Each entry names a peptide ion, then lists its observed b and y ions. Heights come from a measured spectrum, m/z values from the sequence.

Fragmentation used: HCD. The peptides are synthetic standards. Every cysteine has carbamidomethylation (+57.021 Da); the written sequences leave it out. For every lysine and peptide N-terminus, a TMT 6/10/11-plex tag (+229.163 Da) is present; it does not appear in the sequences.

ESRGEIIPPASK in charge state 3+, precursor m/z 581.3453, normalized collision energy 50
	peak(301.677, 170) = b3^2
	peak(330.187, 140) = b4^2
	peak(359.213, 240) = b1
	peak(376.276, 350) = y1
	peak(394.709, 999) = b5^2
	peak(446.245, 130) = b2
	peak(451.251, 100) = b6^2
	peak(463.308, 460) = y2
	peak(507.793, 20) = b7^2
	peak(534.345, 450) = y3
	peak(556.319, 40) = b8^2
	peak(602.346, 60) = b3
	peak(631.398, 549) = y4
	peak(659.367, 50) = b4
	peak(728.450, 150) = y5
	peak(788.410, 480) = b5
	peak(901.494, 100) = b6
	peak(1014.578, 20) = b7
	peak(1366.753, 10) = b11

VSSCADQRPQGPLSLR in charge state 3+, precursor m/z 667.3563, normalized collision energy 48
	peak(175.119, 999) = y1
	peak(288.203, 110) = y2
	peak(329.239, 410) = b1
	peak(375.235, 130) = y3
	peak(416.271, 230) = b2
	peak(434.256, 30) = y8^2
	peak(488.319, 20) = y4
	peak(503.303, 200) = b3
	peak(512.307, 20) = y9^2
	peak(576.336, 120) = y10^2
	peak(585.372, 80) = y5
	peak(642.393, 180) = y6
	peak(663.333, 170) = b4
	peak(679.838, 20) = b10^2
	peak(708.349, 60) = b11^2
	peak(734.370, 50) = b5
	peak(770.452, 60) = y7
	peak(849.397, 180) = b6
	peak(867.505, 330) = y8
	peak(977.456, 20) = b7

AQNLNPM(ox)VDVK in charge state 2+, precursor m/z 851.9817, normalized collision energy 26
	peak(301.207, 180) = b1
	peak(376.276, 360) = y1
	peak(429.266, 180) = b2
	peak(467.267, 30) = y6^2
	peak(475.344, 999) = y2
	peak(543.309, 210) = b3
	peak(590.371, 190) = y3
	peak(656.393, 320) = b4
	peak(689.440, 70) = y4
	peak(701.882, 20) = y10^2
	peak(770.436, 779) = b5
	peak(836.475, 20) = y5
	peak(867.489, 20) = b6
	peak(933.528, 310) = y6
	peak(1014.524, 30) = b7
	peak(1047.571, 100) = y7
	peak(1113.592, 40) = b8
	peak(1160.655, 30) = y8
	peak(1228.619, 200) = b9
	peak(1274.698, 30) = y9
	peak(1327.688, 50) = b10